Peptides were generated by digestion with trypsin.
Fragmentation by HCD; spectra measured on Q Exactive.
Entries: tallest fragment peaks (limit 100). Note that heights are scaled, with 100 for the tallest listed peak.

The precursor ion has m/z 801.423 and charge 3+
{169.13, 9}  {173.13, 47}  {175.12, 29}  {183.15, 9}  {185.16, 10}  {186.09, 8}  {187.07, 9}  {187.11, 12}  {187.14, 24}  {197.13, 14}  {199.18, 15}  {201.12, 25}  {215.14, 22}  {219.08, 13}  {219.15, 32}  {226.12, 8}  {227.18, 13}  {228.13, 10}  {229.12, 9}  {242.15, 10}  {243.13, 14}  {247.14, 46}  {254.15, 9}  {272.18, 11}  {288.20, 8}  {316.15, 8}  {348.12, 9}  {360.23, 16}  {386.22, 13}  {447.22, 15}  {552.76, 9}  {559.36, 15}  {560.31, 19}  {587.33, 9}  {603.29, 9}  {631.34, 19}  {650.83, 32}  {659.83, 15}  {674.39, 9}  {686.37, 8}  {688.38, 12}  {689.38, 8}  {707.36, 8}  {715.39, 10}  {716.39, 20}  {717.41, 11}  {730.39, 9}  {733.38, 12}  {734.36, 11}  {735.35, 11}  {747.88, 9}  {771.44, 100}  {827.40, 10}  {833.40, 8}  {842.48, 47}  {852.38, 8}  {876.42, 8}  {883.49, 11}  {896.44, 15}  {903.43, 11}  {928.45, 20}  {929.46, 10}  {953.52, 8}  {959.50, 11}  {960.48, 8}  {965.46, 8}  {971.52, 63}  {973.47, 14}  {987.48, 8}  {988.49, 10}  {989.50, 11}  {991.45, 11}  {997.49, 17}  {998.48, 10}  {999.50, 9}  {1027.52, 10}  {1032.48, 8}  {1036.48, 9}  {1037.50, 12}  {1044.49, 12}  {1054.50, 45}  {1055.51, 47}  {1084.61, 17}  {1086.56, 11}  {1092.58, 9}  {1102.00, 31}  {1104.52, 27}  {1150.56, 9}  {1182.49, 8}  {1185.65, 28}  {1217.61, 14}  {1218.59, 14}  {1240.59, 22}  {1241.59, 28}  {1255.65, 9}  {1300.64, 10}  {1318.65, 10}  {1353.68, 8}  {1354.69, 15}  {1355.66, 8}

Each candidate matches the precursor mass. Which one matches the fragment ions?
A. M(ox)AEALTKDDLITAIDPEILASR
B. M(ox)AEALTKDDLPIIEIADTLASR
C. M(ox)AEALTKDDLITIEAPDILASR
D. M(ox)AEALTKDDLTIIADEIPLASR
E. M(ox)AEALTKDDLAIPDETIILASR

Chosen: C (M(ox)AEALTKDDLITIEAPDILASR).

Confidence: 0.99
Assignments:
* 771.44 = y7+
* 971.52 = y9+
* 842.48 = y8+
* 650.83 = b12-H2O++
* 175.12 = y1+
* 1185.65 = y11+
* 1104.52 = b10+
* 1084.61 = y10+
* 659.83 = b12++
* 559.36 = y5+
* 1217.61 = b11+
* 386.22 = y7++
* 219.08 = b2+
* 991.45 = b9+
* 1300.64 = b12-H2O+
* 1318.65 = b12+
* 348.12 = b3+
* 1092.58 = y20++
* 552.76 = b10++
* 674.39 = y6+
* 707.36 = b13-H2O++
* 953.52 = y9-H2O+
* 876.42 = b8+